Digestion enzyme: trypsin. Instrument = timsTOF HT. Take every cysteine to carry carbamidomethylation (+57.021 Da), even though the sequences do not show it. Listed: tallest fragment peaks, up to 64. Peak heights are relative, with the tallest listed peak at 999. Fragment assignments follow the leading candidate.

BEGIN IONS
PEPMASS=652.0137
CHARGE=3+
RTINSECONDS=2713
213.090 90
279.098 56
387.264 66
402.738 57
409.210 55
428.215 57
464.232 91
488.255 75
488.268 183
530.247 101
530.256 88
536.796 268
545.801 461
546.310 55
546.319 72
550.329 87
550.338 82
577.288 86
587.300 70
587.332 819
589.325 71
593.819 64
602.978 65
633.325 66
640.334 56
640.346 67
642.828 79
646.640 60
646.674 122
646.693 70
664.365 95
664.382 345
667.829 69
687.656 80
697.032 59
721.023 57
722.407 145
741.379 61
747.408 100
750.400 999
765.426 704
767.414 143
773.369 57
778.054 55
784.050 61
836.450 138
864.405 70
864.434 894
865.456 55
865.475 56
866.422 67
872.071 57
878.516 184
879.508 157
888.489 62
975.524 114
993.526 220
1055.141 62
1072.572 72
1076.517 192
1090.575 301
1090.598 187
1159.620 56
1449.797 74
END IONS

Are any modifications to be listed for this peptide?
None.

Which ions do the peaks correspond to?
| m/z | ion |
|---|---|
| 750.400 | b6 |
| 864.434 | b7 |
| 587.332 | b5 |
| 765.426 | y6 |
| 545.801 | y9(2+) |
| 664.382 | y5 |
| 536.796 | y9-H2O(2+) |
| 993.526 | y8 |
| 1076.517 | b9 |
| 1090.598 | y9 |
| 878.516 | y7 |
| 488.268 | b4 |
| 722.407 | a6 |
| 836.450 | a7 |
| 975.524 | y8-H2O |
| 530.247 | b9-NH3(2+) |
| 747.408 | y6-H2O |
| 213.090 | int(PD) |
| 550.338 | y4 |
| 1072.572 | y9-H2O |
| 387.264 | y3 |
| 593.819 | y10-H2O(2+) |

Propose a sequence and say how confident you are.
RTMVVYNPDITNYIVR - 99%

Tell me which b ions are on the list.
b4, b5, b6, b7 and b9.

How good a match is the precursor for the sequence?
The error is +2.6 ppm, given a calculated m/z of 652.0120.